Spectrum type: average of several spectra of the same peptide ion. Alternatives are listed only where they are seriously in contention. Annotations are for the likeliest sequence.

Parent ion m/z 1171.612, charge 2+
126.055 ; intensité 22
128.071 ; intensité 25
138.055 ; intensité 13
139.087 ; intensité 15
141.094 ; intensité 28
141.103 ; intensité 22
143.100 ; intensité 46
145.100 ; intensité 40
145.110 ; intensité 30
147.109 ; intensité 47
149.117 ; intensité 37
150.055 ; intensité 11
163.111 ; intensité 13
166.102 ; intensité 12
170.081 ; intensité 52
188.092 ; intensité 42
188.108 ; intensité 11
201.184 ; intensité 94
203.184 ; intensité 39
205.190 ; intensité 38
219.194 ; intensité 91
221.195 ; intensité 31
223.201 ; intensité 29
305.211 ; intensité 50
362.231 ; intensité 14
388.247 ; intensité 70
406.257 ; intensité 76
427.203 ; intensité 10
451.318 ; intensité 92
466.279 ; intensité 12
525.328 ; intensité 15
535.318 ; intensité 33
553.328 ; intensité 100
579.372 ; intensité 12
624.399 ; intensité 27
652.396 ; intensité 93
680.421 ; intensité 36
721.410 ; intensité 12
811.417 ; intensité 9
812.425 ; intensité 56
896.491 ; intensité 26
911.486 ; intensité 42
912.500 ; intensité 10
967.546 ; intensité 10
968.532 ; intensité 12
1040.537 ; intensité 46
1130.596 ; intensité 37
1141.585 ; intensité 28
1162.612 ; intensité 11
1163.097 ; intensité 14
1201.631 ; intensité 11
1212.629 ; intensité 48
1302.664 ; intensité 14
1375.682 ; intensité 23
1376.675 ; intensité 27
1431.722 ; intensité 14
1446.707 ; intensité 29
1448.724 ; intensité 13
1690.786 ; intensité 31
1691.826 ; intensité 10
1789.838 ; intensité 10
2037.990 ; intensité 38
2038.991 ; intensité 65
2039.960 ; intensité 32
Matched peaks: y1 (451.318) | y2 (579.372) | y3 (680.421) | y5 (896.491) | y6 (967.546) | y7 (1130.596) | y8 (1201.631) | y9 (1302.664) | y10 (1431.722) | y12 (1690.786) | b1 (406.257) | b2 (553.328) | b3 (652.396) | b4 (812.425) | b5 (911.486) | b6 (1040.537) | b7 (1141.585) | b8 (1212.629) | b9 (1375.682) | b10 (1446.707) | b2-H2O (535.318) | a2 (525.328) | a3 (624.399) | prec-H2O 2+ (1162.612) | prec-NH3 2+ (1163.097) | whole tag (305.211) | b5 isotope (912.500) | b9 isotope (1376.675)
Best candidate: (+304.21)-TFVC(+57.02)VETAYASETQK(+304.21) (0.99)
Calculated mass: 2341.2085 Da
Source protein: Putative glucose-6-phosphate 1-epimerase (yeaD, P39173)
Order taken from the database: S11-E12

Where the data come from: Taxonomy: Escherichia coli. Precursors were fragmented using HCD.